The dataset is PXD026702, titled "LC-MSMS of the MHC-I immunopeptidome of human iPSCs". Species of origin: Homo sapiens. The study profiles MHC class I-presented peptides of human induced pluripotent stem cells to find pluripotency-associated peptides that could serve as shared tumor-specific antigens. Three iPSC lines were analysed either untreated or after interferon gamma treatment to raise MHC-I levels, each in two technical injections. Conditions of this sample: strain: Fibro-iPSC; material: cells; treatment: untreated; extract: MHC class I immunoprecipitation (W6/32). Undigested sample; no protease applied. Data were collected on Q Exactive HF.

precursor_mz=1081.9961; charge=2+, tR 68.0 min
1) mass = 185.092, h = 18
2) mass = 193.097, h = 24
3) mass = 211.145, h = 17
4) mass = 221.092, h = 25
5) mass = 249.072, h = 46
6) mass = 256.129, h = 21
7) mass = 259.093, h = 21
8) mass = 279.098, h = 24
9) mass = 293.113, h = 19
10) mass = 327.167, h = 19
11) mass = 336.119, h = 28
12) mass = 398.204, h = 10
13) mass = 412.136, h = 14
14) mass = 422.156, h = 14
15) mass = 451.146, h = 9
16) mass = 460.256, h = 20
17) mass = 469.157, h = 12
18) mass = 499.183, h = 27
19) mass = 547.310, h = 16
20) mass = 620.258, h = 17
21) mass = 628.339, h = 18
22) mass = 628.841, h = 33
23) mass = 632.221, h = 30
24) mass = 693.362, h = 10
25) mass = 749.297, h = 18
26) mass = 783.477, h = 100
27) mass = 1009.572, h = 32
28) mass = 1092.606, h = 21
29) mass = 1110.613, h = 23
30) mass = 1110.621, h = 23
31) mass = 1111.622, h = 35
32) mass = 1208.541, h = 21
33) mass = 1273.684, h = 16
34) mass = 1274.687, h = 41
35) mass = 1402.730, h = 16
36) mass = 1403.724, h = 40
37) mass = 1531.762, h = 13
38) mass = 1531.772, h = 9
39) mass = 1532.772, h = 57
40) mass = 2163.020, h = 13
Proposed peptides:
- IPLPPPPAPETYEEYGYDD (99%)
Mods: none
Molecular formula: C101H139N19O34
Theoretical neutral mass: 2161.9732 Da
Intensity explained: 48%
Organism: Homo sapiens
Assignments: [(211.145, "b(2)"), (249.072, "y(2)"), (336.119, "GYD internal"), (412.136, "y(3)"), (422.156, "YEE internal"), (451.146, "y(4)-H2O"), (460.256, "PPPPA internal"), (469.157, "y(4)"), (499.183, "YGYD internal"), (620.258, "PETYE internal"), (632.221, "y(5)"), (749.297, "PETYEE internal"), (783.477, "b(8)"), (1009.572, "b(10)"), (1092.606, "b(11)-H2O"), (1110.621, "b(11)"), (1273.684, "b(12)"), (1402.730, "b(13)"), (1531.772, "b(14)")]